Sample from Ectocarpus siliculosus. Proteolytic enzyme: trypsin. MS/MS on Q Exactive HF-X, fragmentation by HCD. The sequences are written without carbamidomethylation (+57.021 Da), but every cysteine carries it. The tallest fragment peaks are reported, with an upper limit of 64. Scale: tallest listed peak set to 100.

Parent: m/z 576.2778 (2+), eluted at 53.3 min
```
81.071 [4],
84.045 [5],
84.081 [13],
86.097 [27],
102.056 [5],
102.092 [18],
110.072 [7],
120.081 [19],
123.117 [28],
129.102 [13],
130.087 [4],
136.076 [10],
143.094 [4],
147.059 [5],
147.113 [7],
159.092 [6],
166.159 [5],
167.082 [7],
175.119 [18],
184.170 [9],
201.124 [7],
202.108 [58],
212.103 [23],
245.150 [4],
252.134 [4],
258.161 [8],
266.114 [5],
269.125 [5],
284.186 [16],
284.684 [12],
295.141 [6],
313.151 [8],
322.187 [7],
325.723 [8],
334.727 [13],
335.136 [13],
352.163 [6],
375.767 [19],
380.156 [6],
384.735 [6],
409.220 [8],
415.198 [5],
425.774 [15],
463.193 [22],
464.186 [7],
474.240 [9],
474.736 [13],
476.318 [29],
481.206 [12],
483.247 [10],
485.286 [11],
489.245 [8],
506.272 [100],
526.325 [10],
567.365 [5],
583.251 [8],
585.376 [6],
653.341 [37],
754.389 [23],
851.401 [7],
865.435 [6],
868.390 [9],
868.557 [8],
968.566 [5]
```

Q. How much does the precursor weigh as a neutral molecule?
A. The neutral mass is 1150.541 Da, from (m/z − 1.00728) × 2.

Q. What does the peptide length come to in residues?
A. 10 amino acid residues.

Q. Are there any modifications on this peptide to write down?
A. No.

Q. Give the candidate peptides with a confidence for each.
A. EGPNTFPSFR
Probability correct: 99%

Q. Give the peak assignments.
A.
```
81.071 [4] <none>,
84.045 [5] <E-H2O immonium>,
84.081 [13] <none>,
86.097 [27] <none>,
102.056 [5] <a1+>,
102.092 [18] <none>,
110.072 [7] <none>,
120.081 [19] <F immonium>,
123.117 [28] <none>,
129.102 [13] <none>,
130.087 [4] <none>,
136.076 [10] <none>,
143.094 [4] <none>,
147.059 [5] <none>,
147.113 [7] <none>,
159.092 [6] <none>,
166.159 [5] <none>,
167.082 [7] <none>,
175.119 [18] <y1+>,
184.170 [9] <none>,
201.124 [7] <none>,
202.108 [58] <none>,
212.103 [23] <none>,
245.150 [4] <none>,
252.134 [4] <none>,
258.161 [8] <none>,
266.114 [5] <b3-H2O+>,
269.125 [5] <int(GPN)>,
284.186 [16] <none>,
284.684 [12] <none>,
295.141 [6] <int(PNT-H2O)>,
313.151 [8] <int(PNT)>,
322.187 [7] <y2+>,
325.723 [8] <none>,
334.727 [13] <none>,
335.136 [13] <none>,
352.163 [6] <none>,
375.767 [19] <none>,
380.156 [6] <b4-H2O+>,
384.735 [6] <none>,
409.220 [8] <y3+>,
415.198 [5] <none>,
425.774 [15] <none>,
463.193 [22] <none>,
464.186 [7] <none>,
474.240 [9] <y8-H2O++>,
474.736 [13] <y8-NH3++>,
476.318 [29] <none>,
481.206 [12] <b5-H2O+>,
483.247 [10] <y8++>,
485.286 [11] <none>,
489.245 [8] <y4-NH3+>,
506.272 [100] <y4+>,
526.325 [10] <none>,
567.365 [5] <none>,
583.251 [8] <none>,
585.376 [6] <none>,
653.341 [37] <y5+>,
754.389 [23] <y6+>,
851.401 [7] <y7-NH3+>,
865.435 [6] <none>,
868.390 [9] <none>,
868.557 [8] <none>,
968.566 [5] <none>
```

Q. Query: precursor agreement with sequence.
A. The calculated m/z is 576.2776, so the error is +0.3 ppm.

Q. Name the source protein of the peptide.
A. Plastid lipid-associated protein/fibrillin conserved domain-containing protein (Esi_0035_0130, D7FYX5), residues 254 to 263.

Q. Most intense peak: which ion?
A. The peak at m/z 506.272 belongs to y4+, i.e. the last 4 residues (PSFR), charge 1+.

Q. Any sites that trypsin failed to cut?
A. Missed sites: 0.